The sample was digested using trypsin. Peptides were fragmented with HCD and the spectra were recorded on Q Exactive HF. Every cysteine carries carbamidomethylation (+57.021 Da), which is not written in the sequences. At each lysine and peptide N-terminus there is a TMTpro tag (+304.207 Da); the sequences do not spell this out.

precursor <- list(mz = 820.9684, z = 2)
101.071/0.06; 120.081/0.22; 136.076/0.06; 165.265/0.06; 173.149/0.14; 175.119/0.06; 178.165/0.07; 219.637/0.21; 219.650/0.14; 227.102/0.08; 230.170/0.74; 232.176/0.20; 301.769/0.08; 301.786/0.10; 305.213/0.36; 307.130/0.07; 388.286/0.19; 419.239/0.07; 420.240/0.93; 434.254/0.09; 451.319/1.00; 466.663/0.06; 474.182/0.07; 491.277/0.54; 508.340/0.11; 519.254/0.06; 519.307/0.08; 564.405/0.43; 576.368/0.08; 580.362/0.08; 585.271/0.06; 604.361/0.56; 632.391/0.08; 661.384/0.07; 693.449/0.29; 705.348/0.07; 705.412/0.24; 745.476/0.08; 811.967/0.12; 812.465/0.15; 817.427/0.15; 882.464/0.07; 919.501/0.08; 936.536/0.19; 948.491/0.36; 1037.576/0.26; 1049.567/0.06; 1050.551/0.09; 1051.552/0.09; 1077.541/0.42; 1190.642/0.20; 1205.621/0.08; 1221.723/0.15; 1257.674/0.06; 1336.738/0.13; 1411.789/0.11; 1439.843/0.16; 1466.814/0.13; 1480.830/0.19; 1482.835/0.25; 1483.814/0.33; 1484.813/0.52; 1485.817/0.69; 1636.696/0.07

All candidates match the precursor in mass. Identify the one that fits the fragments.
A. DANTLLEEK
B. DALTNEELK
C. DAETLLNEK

B
In terms of matched b and y ions, the counts are 6 for A, 13 for B and 6 for C.

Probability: 0.99
Peak annotations: 451.32 -> y1; 564.41 -> y2; 693.45 -> y3; 936.54 -> y5; 1037.58 -> y6; 1221.72 -> y8; 420.24 -> b1; 491.28 -> b2; 604.36 -> b3; 705.41 -> b4; 948.49 -> b6; 1077.54 -> b7; 1190.64 -> b8; 919.50 -> y5-NH3; 576.37 -> a3; 811.97 -> precursor-H2O++; 812.47 -> precursor-NH3++; 474.18 -> int(TNEE); 305.21 -> tag ion